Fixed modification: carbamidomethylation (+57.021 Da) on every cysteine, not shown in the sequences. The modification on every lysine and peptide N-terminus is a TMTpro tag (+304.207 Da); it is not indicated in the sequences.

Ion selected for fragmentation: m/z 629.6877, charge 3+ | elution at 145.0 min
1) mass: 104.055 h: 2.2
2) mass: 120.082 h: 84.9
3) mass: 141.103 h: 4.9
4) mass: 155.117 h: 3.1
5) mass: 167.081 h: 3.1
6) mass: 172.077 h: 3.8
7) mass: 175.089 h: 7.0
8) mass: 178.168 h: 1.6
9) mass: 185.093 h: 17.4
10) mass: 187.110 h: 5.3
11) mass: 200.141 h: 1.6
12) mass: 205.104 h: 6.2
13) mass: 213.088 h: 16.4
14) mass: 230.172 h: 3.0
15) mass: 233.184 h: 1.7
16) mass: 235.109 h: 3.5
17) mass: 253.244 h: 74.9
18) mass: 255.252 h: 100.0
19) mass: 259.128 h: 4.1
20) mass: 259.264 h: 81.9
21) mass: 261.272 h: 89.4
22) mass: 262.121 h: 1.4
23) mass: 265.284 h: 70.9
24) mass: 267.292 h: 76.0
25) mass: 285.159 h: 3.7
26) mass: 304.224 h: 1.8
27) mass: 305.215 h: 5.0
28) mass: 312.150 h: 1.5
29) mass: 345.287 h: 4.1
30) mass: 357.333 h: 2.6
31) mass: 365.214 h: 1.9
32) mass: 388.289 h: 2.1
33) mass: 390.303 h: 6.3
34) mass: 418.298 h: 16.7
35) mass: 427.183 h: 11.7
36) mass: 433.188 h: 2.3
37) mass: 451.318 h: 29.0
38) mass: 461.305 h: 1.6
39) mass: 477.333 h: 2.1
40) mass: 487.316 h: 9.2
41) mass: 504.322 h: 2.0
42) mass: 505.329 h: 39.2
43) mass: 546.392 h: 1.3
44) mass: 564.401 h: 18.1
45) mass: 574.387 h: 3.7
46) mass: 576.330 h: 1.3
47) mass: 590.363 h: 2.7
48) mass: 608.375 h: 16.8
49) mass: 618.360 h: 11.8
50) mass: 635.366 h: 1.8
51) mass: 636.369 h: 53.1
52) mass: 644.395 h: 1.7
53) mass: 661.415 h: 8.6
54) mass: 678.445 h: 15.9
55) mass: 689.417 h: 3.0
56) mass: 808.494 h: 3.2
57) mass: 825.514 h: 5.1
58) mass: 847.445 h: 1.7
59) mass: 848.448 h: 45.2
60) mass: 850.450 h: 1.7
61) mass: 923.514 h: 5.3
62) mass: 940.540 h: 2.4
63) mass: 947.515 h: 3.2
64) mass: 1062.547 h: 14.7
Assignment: ISMPDVDFNLK 99%
Modified residues: only the fixed ones | Formula: C73[13C]14H141N15[15N]4O24S | Calculated monoisotopic mass: 1886.0469 Da | Precursor error: -3.0 ppm | Cleavages seen: 9 of 10 | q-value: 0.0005 | Species: Cricetulus griseus
Peak assignments: immonium F 120.082 | cleaved tag 305.215 | a1 390.303 | b1 418.298 | int PDVD 427.183 | y1 451.318 | a2 477.333 | b2-18 487.316 | b2 505.329 | y2-18 546.392 | y2 564.401 | a3 608.375 | b3-18 618.360 | b3 636.369 | y3-17 661.415 | y3 678.445 | y4-17 808.494 | y4 825.514 | b5 848.448 | y5-17 923.514 | y5 940.540 | b6 947.515 | b7 1062.547

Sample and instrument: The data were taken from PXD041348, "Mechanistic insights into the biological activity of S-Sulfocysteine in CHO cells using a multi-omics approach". Sample origin: Cricetulus griseus. The sample: run type: fraction series; strain: CHO-K1 GS; material: cells; extract: tryptic peptides, high pH reversed-phase fraction; fraction: fraction 3. Cleaved with trypsin. The spectra were recorded on timsTOF Pro.